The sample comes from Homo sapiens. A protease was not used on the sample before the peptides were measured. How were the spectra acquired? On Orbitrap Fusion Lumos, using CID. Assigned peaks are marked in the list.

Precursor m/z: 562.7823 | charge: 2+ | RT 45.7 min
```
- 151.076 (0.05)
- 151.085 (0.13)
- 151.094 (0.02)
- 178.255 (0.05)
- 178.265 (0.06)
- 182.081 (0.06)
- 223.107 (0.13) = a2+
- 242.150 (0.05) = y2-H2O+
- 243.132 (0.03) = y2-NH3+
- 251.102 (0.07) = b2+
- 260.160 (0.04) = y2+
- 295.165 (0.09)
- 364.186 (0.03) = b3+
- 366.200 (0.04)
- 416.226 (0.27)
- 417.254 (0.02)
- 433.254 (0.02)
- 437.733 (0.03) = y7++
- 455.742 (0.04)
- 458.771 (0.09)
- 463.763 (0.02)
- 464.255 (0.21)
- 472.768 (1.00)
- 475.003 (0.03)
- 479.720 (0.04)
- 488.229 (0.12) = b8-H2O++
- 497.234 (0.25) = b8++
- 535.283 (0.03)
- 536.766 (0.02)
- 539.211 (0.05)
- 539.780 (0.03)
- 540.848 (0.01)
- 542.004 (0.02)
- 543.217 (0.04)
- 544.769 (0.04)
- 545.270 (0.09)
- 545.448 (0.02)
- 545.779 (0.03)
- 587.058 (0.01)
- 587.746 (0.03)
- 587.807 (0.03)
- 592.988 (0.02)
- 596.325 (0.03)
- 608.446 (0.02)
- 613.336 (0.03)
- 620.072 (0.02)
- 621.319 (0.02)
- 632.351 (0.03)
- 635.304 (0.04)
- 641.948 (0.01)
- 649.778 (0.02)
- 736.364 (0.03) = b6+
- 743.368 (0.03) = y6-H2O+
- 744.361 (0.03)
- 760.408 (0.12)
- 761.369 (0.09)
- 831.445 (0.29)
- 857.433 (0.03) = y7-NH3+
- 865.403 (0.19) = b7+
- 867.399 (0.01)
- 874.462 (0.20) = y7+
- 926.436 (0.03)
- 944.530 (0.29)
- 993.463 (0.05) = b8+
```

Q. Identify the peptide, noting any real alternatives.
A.
#1 SYLDRTEQL - 0.99